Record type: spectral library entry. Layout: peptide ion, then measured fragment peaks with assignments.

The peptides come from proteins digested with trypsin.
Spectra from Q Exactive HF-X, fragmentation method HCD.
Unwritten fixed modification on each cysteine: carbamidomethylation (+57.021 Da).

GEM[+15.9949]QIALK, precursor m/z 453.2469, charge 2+
[101.073, 107] imm. Q
[102.057, 151] imm. E
[110.073, 359]
[120.083, 736]
[124.041, 80]
[129.104, 999] y(1)-H2O
[130.088, 412] y(1)-NH3
[136.077, 154]
[141.068, 325]
[147.115, 752] y(1)
[157.135, 101]
[159.079, 488] a(2)
[169.099, 76]
[169.136, 94]
[175.121, 143]
[185.131, 76]
[186.126, 153]
[187.074, 295] b(2)
[187.147, 361]
[197.132, 117]
[199.183, 77]
[204.137, 82]
[214.122, 85]
[215.142, 72]
[233.168, 545]
[239.117, 105]
[240.138, 127]
[251.155, 83]
[258.148, 96]
[260.200, 223] y(2)
[261.163, 81]
[276.105, 94]
[326.144, 84]
[328.216, 84] y(6)-CH4SO 2+
[331.238, 330] y(3)
[334.192, 72]
[354.688, 86]
[355.204, 97]
[360.214, 92] y(6) 2+
[363.192, 209]
[367.213, 100]
[385.225, 180]
[389.189, 93] internal M[+15.9949]QI
[400.203, 139]
[421.249, 110] precursor-CH4SO 2+
[440.270, 170]
[444.324, 151] y(4)
[460.226, 108] internal M[+15.9949]QIA
[462.261, 202]
[484.295, 88]
[485.280, 113]
[501.254, 79]
[503.287, 156]
[555.358, 103] y(5)-NH3
[561.335, 90]
[571.307, 72]
[572.384, 157] y(5)
[616.378, 81]
[621.349, 93]
[647.360, 490]
[655.422, 224] y(6)-CH4SO
[672.327, 111]
[719.423, 360] y(6)
[760.453, 79]
ID confidence: 0.99

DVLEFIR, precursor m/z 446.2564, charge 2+
[102.057, 10] imm. E
[120.083, 35] imm. F
[127.088, 48]
[129.104, 12]
[136.078, 34]
[141.104, 10]
[142.088, 48]
[158.095, 14] y(1)-NH3
[169.099, 46]
[170.083, 14]
[175.121, 129] y(1)
[183.116, 27]
[185.168, 15]
[187.110, 999] a(2)
[200.142, 22]
[201.126, 12]
[211.111, 17]
[215.106, 290] b(2)
[215.141, 63] internal LE-CO
[228.137, 35]
[233.168, 18] internal FI-CO
[243.137, 78] internal LE
[249.162, 31]
[261.164, 11] internal FI
[271.180, 34] y(2)-NH3
[277.122, 13] internal EF
[288.207, 50] y(2)
[300.920, 12]
[328.191, 24] b(3)
[339.207, 20] y(5) 2+
[390.208, 28] internal LEF
[393.735, 10]
[401.292, 41]
[418.251, 24] y(3)-NH3
[435.277, 284] y(3)
[516.319, 33]
[546.309, 32] y(4)-H2O
[547.301, 17]
[564.322, 395] y(4)
[616.374, 28]
[659.395, 10] y(5)-H2O
[660.380, 21] y(5)-NH3
[663.389, 84]
[677.407, 763] y(5)
[760.409, 21]
[777.433, 51]
[786.462, 15]
ID confidence: 0.99

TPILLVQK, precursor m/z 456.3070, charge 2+
[102.057, 95]
[104.055, 47]
[129.104, 256] y(1)-H2O
[130.088, 99] y(1)-NH3
[136.077, 339]
[147.115, 226] y(1)
[153.104, 75]
[169.136, 80]
[171.115, 232] a(2)
[181.136, 99]
[183.152, 227]
[197.131, 68]
[199.110, 145] b(2)
[199.183, 126]
[201.108, 110]
[211.147, 116]
[215.142, 107]
[227.178, 133]
[229.103, 290]
[233.148, 174]
[241.661, 412]
[243.137, 94]
[249.163, 180]
[253.630, 74]
[255.658, 53]
[257.164, 57] y(2)-H2O
[258.147, 84] y(2)-NH3
[260.146, 53]
[260.200, 46]
[275.175, 110] y(2)
[278.156, 374]
[296.175, 68]
[296.212, 69]
[297.160, 177]
[311.175, 59]
[312.197, 72] b(3)
[314.186, 516]
[315.209, 50]
[324.232, 64]
[340.137, 158]
[360.145, 140]
[374.244, 104] y(3)
[377.186, 74]
[394.211, 102]
[405.781, 298] y(7) 2+
[409.199, 118]
[411.240, 434]
[444.288, 78]
[482.314, 61]
[487.330, 125] y(4)
[488.327, 47]
[493.283, 82]
[506.253, 999]
[510.309, 453]
[600.415, 318] y(5)
[617.286, 196]
[623.395, 265]
[635.297, 121]
[636.382, 137]
[672.436, 57]
[713.500, 196] y(6)
[736.481, 58]
[748.382, 244]
[861.468, 256]
ID confidence: 0.99